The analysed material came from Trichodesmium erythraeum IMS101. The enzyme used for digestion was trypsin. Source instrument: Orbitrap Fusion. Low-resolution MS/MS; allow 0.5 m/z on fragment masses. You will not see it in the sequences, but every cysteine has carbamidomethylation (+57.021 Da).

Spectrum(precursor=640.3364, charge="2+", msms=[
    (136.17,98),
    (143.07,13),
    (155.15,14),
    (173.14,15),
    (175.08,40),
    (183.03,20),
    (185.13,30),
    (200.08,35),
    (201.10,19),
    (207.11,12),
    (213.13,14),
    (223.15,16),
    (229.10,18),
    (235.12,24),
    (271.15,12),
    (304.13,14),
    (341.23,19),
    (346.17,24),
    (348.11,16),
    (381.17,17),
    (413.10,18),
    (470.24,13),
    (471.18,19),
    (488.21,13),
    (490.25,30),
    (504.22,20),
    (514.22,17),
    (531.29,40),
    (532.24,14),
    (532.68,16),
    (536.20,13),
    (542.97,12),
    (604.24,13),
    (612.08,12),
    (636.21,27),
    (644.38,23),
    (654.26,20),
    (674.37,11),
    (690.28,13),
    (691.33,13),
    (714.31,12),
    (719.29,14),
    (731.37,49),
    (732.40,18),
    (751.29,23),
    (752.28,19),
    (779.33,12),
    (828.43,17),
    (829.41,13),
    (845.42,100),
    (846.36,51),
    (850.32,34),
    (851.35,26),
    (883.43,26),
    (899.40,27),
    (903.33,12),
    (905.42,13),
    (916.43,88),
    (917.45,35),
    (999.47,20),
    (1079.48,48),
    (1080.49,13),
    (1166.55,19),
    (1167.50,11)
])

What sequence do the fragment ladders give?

For the precursor at m/z 640.3364 in charge state 2+, the neutral mass is 1278.658 Da.

y ions: C-terminus first, starting mass water plus a proton (19.018):
y1 175.08: +156.06 = R
y ion 531.29: +356.21 = an open gap
y ion 644.38: +113.09 = L/I
y ion 731.37: +86.99 = S
y ion 845.42: +114.05 = N
y ion 916.43: +71.01 = A
y ion 1079.48: +163.05 = Y
y ion 1166.55: +87.07 = S
What is left from the last y ion to MH+: 113.12 = L/I

We read the b series from the N-terminus, starting from a proton (1.007):
b2 201.10: +200.09 = a gap that fits A + E, or L/I + S, or T + V (order open)
b ion 636.21: +435.11 = an open gap

Result: LSYANSL(356.21 Da)R, incomplete where a mass is shown. L = Leu or Ile.

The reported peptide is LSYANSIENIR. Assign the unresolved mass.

Gap 356.21 -> ENI (356.170)
The whole peptide comes to 1278.657 Da, against 1278.658 measured.

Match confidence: almost certain, 99%
Matched peaks:
y7+	845.42
imm(Y)	136.17
y8+	916.43
y7+ isotope	846.36
y6+	731.37
y9+	1079.48
y4+	531.29
y1+	175.08
y8+ isotope	917.45
b6+	636.21
y8-NH3+	899.40
b3-H2O+	346.17
y5+	644.38
b2-H2O+	183.03
b2+	201.10
y10+	1166.55
y6+ isotope	732.40
y4-NH3+	514.22
y7-NH3+	828.43
a2+	173.14
y9+ isotope	1080.49
y6-NH3+	714.31
y2-NH3+	271.15
y10+ isotope	1167.50